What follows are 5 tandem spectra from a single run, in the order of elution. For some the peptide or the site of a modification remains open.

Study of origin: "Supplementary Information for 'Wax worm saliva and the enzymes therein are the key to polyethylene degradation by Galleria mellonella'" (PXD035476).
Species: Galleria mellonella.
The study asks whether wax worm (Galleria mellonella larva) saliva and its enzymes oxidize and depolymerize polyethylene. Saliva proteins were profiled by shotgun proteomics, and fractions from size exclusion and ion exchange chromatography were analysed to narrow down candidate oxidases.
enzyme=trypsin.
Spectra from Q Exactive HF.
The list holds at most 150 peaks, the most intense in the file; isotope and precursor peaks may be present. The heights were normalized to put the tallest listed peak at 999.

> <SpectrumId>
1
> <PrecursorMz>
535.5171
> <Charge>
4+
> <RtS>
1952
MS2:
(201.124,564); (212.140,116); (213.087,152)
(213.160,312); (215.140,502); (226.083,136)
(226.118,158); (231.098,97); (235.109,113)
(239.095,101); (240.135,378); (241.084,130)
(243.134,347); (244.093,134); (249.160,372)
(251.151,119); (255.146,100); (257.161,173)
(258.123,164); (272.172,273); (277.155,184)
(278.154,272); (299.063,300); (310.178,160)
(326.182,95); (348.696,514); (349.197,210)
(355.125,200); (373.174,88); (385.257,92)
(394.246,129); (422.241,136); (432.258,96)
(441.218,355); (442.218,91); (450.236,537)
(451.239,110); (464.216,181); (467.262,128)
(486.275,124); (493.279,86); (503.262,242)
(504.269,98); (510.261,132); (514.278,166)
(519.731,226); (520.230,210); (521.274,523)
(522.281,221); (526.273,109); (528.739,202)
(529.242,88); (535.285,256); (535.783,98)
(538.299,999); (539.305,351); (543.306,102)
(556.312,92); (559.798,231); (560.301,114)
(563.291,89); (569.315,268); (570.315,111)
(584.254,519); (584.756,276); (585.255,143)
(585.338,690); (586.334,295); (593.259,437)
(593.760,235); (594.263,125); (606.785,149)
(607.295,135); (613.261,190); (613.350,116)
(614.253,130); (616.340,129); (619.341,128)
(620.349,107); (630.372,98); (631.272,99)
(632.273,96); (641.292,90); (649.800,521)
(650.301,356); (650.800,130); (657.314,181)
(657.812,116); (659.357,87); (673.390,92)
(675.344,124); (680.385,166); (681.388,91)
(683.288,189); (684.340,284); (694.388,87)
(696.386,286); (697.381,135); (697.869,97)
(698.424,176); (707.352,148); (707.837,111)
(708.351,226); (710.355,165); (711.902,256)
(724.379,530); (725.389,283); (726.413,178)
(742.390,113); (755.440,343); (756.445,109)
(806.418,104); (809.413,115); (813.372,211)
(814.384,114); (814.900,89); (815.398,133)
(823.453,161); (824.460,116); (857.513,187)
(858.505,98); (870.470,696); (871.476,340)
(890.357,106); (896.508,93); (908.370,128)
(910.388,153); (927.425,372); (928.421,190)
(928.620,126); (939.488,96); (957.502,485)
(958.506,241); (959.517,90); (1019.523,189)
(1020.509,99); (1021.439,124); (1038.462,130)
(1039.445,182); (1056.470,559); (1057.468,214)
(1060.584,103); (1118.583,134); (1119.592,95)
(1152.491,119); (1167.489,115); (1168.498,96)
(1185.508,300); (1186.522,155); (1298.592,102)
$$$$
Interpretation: EVAK[Carbamidomethyl]AWVLEENEDKYMK, probability 40% / [Carbamidomethyl]-EVAKAWVLEENEDKYMK, probability 20% / E[Carbamidomethyl]VAKAWVLEENEDKYMK, probability 10%
The site of the modification is ambiguous.
Ions assigned for the leading candidate: 278.154 y2, 441.218 y3, 569.315 y4, 684.340 y5, 927.425 y7, 464.216 y7²⁺, 1056.470 y8, 528.739 y8²⁺, 1185.508 y9, 593.259 y9²⁺, 1298.592 y10, 649.800 y10²⁺, 556.312 b5, 742.390 b6, 1038.462 y8-H2O, 1039.445 y8-NH3, 519.731 y8-H2O²⁺, 1167.489 y9-H2O, 584.254 y9-H2O²⁺, 641.292 y10-NH3²⁺, 467.262 b4-H2O, 538.299 b5-H2O, 724.379 b6-H2O, 823.453 b7-H2O, 201.124 a2, 373.174 EDK internal, 514.278 AK[Carbamidomethyl]AW internal, 442.218 y3+i, 520.230 y8-H2O²⁺+i, 529.242 y8²⁺+i, 539.305 b5-H2O+i, 570.315 y4+i, 584.756 y9-H2O²⁺+i, 585.255 y9-H2O²⁺+2i, 593.760 y9²⁺+i, 594.263 y9²⁺+2i, 650.301 y10²⁺+i, 650.800 y10²⁺+2i, 725.389 b6-H2O+i, 824.460 b7-H2O+i, 928.421 y7+i, 1057.468 y8+i, 1168.498 y9-H2O+i

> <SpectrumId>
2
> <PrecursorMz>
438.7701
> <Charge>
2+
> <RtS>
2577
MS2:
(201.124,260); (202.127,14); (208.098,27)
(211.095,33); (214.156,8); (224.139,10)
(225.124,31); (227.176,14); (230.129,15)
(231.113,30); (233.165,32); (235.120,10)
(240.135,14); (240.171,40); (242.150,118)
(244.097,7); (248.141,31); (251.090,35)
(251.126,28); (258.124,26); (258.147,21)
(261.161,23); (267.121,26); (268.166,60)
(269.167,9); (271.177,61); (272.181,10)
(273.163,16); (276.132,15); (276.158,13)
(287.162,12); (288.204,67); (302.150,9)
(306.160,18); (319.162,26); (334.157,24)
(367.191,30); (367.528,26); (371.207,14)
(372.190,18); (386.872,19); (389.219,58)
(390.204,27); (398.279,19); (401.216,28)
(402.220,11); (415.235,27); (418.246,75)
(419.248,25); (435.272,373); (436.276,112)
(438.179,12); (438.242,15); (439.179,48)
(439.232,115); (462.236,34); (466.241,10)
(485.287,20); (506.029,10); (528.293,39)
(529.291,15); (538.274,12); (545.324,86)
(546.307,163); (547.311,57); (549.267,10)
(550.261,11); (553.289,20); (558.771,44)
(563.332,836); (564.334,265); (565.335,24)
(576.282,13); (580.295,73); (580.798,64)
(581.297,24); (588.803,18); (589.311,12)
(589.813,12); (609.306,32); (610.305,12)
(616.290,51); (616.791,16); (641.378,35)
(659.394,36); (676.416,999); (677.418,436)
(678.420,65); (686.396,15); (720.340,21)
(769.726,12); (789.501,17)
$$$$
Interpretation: SLIQFLR, probability 99%
Ions assigned: 288.204 y2, 435.272 y3, 563.332 y4, 676.416 y5, 789.501 y6, 201.124 b2, 271.177 y2-NH3, 418.246 y3-NH3, 545.324 y4-H2O, 546.307 y4-NH3, 659.394 y5-NH3, 214.156 IQ-CO internal, 227.176 LI internal, 233.165 FL-CO internal, 242.150 IQ internal, 248.141 QF-CO internal, 261.161 FL internal, 276.132 QF internal, 389.219 IQF internal, 202.127 b2+i, 272.181 y2-NH3+i, 419.248 y3-NH3+i, 436.276 y3+i, 547.311 y4-NH3+i, 564.334 y4+i, 565.335 y4+2i, 677.418 y5+i, 678.420 y5+2i

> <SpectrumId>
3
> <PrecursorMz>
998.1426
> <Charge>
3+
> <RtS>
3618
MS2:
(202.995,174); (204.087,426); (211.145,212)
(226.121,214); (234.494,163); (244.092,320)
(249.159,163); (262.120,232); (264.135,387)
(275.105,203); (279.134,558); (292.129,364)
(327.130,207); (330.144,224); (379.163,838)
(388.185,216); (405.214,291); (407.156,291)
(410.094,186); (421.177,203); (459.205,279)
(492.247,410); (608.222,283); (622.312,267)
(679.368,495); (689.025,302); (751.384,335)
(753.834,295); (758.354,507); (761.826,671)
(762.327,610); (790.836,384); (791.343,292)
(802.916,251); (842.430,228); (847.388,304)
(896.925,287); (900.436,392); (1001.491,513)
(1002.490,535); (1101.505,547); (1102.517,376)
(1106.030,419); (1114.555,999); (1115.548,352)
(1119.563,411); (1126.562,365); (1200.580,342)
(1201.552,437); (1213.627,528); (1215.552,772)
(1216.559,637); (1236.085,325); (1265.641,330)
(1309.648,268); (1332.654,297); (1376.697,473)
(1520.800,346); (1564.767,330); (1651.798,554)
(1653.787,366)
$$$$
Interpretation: GEGYIFDC[Carbamidomethyl]GGALVSSTYVITAAHC[Carbamidomethyl]VNTK picked at isotope +2, probability 90%
Ions assigned: 758.354 y6, 900.436 y8, 1001.491 y9, 1114.555 y10, 1213.627 y11, 1376.697 y12, 1564.767 y14, 1651.798 y15, 1236.085 y23²⁺, 244.092 b3, 407.156 b4, 492.247 y9-H2O²⁺, 379.163 a4, 1002.490 y9+i

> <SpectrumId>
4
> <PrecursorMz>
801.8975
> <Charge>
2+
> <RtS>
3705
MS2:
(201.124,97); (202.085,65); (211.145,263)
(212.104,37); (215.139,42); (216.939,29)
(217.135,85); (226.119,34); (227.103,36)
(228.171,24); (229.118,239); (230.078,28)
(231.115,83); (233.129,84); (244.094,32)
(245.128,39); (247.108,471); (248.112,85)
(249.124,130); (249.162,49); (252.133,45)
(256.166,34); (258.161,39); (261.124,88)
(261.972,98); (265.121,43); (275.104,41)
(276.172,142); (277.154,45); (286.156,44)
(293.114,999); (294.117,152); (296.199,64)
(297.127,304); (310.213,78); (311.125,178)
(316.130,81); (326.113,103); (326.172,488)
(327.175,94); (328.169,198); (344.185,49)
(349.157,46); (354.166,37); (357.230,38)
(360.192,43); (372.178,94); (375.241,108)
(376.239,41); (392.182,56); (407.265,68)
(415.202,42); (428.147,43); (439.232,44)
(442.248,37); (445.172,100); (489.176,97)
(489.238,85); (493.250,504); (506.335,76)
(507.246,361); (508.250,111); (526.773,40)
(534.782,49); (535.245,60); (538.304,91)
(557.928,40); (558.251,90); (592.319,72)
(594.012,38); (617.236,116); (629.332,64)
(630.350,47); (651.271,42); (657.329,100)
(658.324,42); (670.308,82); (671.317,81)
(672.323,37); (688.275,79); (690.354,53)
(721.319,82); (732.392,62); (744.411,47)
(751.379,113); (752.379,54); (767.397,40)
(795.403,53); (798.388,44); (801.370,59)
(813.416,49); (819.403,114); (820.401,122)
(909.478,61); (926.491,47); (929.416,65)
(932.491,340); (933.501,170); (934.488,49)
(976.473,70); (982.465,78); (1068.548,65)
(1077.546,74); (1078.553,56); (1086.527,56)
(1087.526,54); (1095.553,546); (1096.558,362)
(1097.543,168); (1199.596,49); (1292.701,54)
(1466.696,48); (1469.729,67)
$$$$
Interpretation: FKVWEELYPVEY picked at isotope +1, probability 90%
Ions assigned: 311.125 y2, 507.246 y4, 670.308 y5, 276.172 b2, 375.241 b3, 690.354 b5, 819.403 b6, 932.491 b7, 1095.553 b8, 293.114 y2-H2O, 392.182 y3-H2O, 489.238 y4-H2O, 258.161 b2-H2O, 357.230 b3-H2O, 1077.546 b8-H2O, 326.172 PVE internal, 354.166 EEL-H2O internal, 360.192 YPV internal, 372.178 EEL internal, 445.172 WEE internal, 294.117 y2-H2O+i, 327.175 PVE internal+i, 508.250 y4+i, 671.317 y5+i, 672.323 y5+2i, 820.401 b6+i, 933.501 b7+i, 1078.553 b8-H2O+i, 1096.558 b8+i

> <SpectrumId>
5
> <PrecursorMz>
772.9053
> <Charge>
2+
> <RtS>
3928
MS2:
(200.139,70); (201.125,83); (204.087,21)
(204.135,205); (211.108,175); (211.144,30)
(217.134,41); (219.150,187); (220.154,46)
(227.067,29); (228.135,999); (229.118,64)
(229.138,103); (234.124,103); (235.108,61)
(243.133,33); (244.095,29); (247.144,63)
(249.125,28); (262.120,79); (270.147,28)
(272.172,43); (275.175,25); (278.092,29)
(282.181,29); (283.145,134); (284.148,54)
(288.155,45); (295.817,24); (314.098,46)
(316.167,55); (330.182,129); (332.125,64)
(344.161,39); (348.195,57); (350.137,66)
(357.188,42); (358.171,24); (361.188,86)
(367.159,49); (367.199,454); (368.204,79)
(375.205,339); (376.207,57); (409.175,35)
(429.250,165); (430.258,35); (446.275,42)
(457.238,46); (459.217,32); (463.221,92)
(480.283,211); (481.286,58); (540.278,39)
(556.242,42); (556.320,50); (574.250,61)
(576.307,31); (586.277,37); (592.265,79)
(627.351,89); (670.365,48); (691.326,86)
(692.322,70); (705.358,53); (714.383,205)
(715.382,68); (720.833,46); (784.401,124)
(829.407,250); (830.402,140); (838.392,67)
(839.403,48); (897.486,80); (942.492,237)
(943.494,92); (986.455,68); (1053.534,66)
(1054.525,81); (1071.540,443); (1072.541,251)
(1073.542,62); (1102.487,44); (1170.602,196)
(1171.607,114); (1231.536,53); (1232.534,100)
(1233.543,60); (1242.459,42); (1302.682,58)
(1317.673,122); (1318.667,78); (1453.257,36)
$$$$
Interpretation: unidentified